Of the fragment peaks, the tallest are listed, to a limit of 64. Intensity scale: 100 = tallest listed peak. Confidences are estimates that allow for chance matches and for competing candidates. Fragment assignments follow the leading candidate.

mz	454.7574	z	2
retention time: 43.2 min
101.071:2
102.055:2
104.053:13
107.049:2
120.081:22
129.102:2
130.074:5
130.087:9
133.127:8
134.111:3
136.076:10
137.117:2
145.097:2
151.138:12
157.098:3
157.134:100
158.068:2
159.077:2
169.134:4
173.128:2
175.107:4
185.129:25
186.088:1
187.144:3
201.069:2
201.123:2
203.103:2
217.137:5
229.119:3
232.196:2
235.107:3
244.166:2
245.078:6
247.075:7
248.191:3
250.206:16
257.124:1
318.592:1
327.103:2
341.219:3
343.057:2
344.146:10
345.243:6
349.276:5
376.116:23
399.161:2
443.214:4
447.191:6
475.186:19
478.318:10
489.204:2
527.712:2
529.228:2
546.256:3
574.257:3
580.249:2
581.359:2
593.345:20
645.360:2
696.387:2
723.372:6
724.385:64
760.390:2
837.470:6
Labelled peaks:
157.13,a2
724.39,y6
185.13,b2
376.12,internal MDE
593.35,y5
475.19,internal MDEV
250.21,y2
104.05,immonium M
151.14,y1
478.32,y4
344.15,internal DEV
133.13,y1-H2O
247.08,internal MD
837.47,y7
245.08,internal DE
349.28,y3
443.21,internal DEVV
134.11,y1-NH3
229.12,internal EV
102.06,immonium E
201.12,internal EV-CO
232.20,y2-H2O
489.20,internal LMDE
Suggested sequence: ALMDEVVK[Label:2H(4)]
Reliability: near certain, 99%
Modifications: a SILAC label on K8
Chemical formula: C39H65[2H]4N9O13S
Monoisotopic mass: 907.4987 Da
Mass error: +1.7 ppm
Intensity explained: 72%
Source protein: Phosphoglycerate kinase 1 (PGK1, P00558)
Measured neutral mass: 907.500 Da
Order not shown by the fragments: none

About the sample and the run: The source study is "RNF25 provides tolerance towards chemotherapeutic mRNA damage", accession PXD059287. The origin of the sample is Homo sapiens. Sample conditions: strain: HAP1; material: cells; dose: 5 µM; time: 4 hours; extract: diGly (ubiquitin remnant) peptide enrichment. The sample was digested using trypsin. The mass spectrometer used was Q Exactive Plus, with HCD as the fragmentation method.